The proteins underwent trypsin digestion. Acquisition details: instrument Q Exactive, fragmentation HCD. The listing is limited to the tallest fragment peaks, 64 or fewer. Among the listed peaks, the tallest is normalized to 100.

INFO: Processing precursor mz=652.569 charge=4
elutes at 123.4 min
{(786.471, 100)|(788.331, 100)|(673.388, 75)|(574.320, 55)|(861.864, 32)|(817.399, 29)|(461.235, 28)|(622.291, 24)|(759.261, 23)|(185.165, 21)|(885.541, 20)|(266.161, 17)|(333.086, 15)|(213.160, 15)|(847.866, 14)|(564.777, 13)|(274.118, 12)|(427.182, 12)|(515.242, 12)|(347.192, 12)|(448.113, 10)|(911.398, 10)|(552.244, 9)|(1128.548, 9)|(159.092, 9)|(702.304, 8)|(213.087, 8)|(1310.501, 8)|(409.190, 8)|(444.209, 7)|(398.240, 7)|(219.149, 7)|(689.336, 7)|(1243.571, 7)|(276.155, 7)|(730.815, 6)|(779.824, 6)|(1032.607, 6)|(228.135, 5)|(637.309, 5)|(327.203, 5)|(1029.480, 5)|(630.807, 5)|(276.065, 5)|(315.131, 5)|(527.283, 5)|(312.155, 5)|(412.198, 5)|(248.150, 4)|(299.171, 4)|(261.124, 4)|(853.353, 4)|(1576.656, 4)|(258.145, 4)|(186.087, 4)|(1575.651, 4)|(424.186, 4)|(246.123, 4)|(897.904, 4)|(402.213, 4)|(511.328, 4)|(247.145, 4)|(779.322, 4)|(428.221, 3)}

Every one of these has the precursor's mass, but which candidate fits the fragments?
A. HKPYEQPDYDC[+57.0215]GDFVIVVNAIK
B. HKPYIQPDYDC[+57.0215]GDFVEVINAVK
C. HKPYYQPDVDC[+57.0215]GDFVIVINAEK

C = HKPYYQPDVDC[+57.0215]GDFVIVINAEK.

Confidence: secure
Peak labels:
786.471,y7+
788.331,b13++
673.388,y6+
574.320,y5+
861.864,b14++
817.399,b6+
461.235,y4+
622.291,b10++
185.165,internal-VI-CO
885.541,y8+
266.161,b2+
333.086,internal-DC[+57.0215]G
213.160,internal-VI
564.777,b9++
427.182,internal-PDVD
515.242,b8++
347.192,y3+
448.113,internal-DC[+57.0215]GD
911.398,b15++
552.244,internal-PYYQ
1128.548,b9+
702.304,b11++
213.087,internal-PD
444.209,y4-NH3+
398.240,internal-VINA
219.149,internal-FV-CO
689.336,b5+
1243.571,b10+
276.155,y2+
730.815,b12++
779.824,b13-NH3++
1032.607,y9+
228.135,internal-IN
327.203,internal-VIN
1029.480,b8+
276.065,internal-DC[+57.0215]
315.131,internal-NAE
312.155,internal-PDV
248.150,b2-H2O+
299.171,internal-INA
261.124,internal-PY
853.353,b14-NH3++
1576.656,b13+ M+1
258.145,y2-H2O+
186.087,internal-NA
1575.651,b13+
424.186,internal-PYY
247.145,internal-FV
779.322,b13-H2O++